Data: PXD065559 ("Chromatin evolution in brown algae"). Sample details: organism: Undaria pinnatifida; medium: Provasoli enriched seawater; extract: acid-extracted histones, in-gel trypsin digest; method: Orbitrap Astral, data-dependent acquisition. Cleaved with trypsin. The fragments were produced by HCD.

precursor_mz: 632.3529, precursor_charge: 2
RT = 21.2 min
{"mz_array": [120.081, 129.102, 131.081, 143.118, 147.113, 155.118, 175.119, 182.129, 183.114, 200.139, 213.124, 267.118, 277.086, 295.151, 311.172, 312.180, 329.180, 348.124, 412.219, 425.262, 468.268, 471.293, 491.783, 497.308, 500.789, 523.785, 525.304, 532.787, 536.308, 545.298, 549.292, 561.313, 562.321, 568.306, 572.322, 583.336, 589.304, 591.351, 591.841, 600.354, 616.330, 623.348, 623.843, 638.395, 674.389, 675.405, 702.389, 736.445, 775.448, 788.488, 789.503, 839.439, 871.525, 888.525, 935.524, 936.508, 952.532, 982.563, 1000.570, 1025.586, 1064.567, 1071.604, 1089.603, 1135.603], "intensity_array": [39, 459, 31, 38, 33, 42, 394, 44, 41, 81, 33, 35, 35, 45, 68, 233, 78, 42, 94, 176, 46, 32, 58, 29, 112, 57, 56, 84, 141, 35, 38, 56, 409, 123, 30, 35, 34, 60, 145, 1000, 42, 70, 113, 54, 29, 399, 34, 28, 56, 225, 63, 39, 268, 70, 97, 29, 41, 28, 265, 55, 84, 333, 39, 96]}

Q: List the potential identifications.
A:
1) KAEM[Oxidation]ILHLHR - high

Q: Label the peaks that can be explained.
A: 175.119: y1; 182.129: b2-H2O; 183.114: b2-NH3; 200.139: b2; 277.086: int(EM[Oxidation]); 295.151: b5(2+); 311.172: b3-H2O; 312.180: y2; 329.180: b3; 348.124: int(AEM[Oxidation]); 412.219: b4-CH4SO; 425.262: y3; 468.268: y7(2+); 500.789: y8-CH4SO(2+); 523.785: y8-H2O(2+); 525.304: b5-CH4SO; 532.787: y8(2+); 536.308: y9-CH4SO(2+); 545.298: b9(2+); 562.321: y4; 568.306: y9(2+); 589.304: b5; 600.354: p-CH4SO(2+); 623.348: p-H2O(2+); 623.843: p-NH3(2+); 674.389: a6; 675.405: y5; 702.389: b6; 775.448: b7-CH4SO; 788.488: y6; 839.439: b7; 871.525: y7-CH4SO; 888.525: b8-CH4SO; 935.524: y7; 952.532: b8; 1000.570: y8-CH4SO; 1025.586: b9-CH4SO; 1064.567: y8; 1071.604: y9-CH4SO; 1135.603: y9

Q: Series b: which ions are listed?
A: b2, b3, b5, b6, b7, b8 and b9.

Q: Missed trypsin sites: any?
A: 1 missed, following K1.

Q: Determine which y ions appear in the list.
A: y1, y2, y3, y4, y5, y6, y7, y8 and y9.